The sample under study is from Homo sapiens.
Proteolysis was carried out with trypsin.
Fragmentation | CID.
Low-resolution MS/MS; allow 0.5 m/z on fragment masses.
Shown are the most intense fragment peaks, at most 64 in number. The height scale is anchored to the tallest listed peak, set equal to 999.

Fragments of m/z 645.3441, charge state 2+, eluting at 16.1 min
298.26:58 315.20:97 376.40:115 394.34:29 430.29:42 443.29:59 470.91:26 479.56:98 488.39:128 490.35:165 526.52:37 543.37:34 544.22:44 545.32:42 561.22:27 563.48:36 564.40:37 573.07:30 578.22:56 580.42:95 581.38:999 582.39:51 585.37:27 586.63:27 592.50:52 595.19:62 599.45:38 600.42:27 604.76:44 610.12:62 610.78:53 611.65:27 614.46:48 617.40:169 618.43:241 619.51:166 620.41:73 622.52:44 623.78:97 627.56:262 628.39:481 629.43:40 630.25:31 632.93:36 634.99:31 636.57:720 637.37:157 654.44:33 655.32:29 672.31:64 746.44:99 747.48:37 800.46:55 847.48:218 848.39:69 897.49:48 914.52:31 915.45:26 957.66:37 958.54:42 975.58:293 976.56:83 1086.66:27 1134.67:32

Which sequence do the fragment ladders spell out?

Charge 2+ and m/z 645.3441 put the neutral mass of the precursor at 1288.674 Da.

Starting from water plus a proton (19.018), the y series reads from the C-terminus:
y1 376.40: +357.38 = K(+229.16)
y2 490.35: +113.95 = N
y3 618.43: +128.08 = Q
y4 746.44: +128.01 = Q
y5 847.48: +101.04 = T
y6 975.58: +128.10 = Q
Delta mass, final y ion to intact peptide (MH+): 314.10 = a mass that would fit Q + W

b ladder, starting at 1.007 for a proton, read from the N-terminus:
b2 315.20: +314.19 = a mass that would fit Q + W
b3 443.29: +128.09 = Q
b4 544.22: +100.93 = T
b5 672.31: +128.09 = Q
b6 800.46: +128.15 = Q
b7 914.52: +114.06 = N
Difference between MH+ less water and the last b ion: 357.15 = K(+229.16)

That gives <314.19>QTQQNK[+229.1629]; these steps do not settle the rest.

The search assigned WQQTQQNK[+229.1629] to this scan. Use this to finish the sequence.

WQ accounts for the 314.19 gap (calc. 314.138).
Whole peptide: calculated 1288.673 Da, measured 1288.674.

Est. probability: 99%
Assignments:
  636.57 p-H2O 2+
  975.58 y6
  618.43 y3
  847.48 y5
  490.35 y2
  488.39 y6 2+
  376.40 y1
  746.44 y4
  315.20 b2
  976.56 y6 13C
  848.39 y5 13C
  672.31 b5
  443.29 b3
  298.26 b2-NH3
  800.46 b6
  897.49 b7-NH3
  544.22 b4
  958.54 y6-NH3
  957.66 y6-H2O
  747.48 y4 13C
  914.52 b7
  1086.66 y7-NH3